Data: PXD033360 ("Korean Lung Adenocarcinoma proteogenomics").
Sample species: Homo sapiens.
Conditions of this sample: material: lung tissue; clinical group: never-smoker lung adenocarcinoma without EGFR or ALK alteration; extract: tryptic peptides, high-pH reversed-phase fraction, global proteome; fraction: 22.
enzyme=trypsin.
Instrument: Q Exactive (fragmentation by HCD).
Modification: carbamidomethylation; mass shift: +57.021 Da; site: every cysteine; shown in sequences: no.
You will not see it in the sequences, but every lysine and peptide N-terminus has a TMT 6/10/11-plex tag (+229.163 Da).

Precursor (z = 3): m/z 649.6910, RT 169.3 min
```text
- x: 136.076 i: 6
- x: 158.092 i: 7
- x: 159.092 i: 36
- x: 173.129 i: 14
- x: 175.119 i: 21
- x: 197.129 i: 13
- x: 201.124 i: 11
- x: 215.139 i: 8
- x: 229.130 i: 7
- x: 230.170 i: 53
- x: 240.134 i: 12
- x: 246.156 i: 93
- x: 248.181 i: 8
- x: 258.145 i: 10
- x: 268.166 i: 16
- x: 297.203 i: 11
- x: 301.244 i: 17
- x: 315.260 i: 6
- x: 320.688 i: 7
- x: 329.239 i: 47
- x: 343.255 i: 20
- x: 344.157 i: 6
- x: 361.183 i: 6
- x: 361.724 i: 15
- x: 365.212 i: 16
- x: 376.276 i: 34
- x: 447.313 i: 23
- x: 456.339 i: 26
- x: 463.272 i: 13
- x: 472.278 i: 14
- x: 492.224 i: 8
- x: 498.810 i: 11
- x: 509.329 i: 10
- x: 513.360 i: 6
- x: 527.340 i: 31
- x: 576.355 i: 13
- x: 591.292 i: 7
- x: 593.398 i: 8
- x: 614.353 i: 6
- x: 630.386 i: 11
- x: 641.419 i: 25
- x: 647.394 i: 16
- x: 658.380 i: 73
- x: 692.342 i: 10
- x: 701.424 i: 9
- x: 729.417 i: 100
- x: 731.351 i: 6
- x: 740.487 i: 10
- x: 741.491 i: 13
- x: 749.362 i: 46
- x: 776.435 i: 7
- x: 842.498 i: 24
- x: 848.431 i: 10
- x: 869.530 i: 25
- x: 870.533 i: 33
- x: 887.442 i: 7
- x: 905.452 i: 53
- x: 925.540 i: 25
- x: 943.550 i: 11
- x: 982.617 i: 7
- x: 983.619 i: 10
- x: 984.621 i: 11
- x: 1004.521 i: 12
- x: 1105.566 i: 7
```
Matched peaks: 729.417 (b_5); 246.156 (y_2); 658.380 (b_4); 905.452 (y_9); 230.170 (whole tag); 329.239 (b_1); 749.362 (y_7); 527.340 (b_3); 925.540 (b_7-18); 842.498 (b_6); 175.119 (y_1); 301.244 (a_1); 173.129 (internal-TV-28); 197.129 (internal-LT-18); 240.134 (internal-TVG-18); 1004.521 (y_10); 201.124 (internal-TV); 630.386 (a_4); 943.550 (b_7); 509.329 (b_3-18); 848.431 (y_8); 258.145 (internal-TVG); 692.342 (y_6); 701.424 (a_5); 492.224 (y_4); 215.139 (internal-LT); 158.092 (y_1-17); 887.442 (y_9-18); 1105.566 (y_11); 591.292 (y_5); 229.130 (y_2-17); 731.351 (y_7-18); 344.157 (y_3-17); 361.183 (y_3)
Peptide call: VPTMALTVGVGTVMDAR 0.99
Mods: only the fixed ones
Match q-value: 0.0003
Residues whose order the peaks leave open: P2-T3
Looks chimeric with: LIGQVEIWEAEAK, charge 3, m/z 648.71; its peaks: 376.276 (y_1); 447.313 (y_2); 456.339 (b_2); 513.360 (b_3); 576.355 (y_3); 641.419 (b_4); 647.394 (y_4); 740.487 (b_5); 776.435 (y_5); 869.530 (b_6); 982.617 (b_7)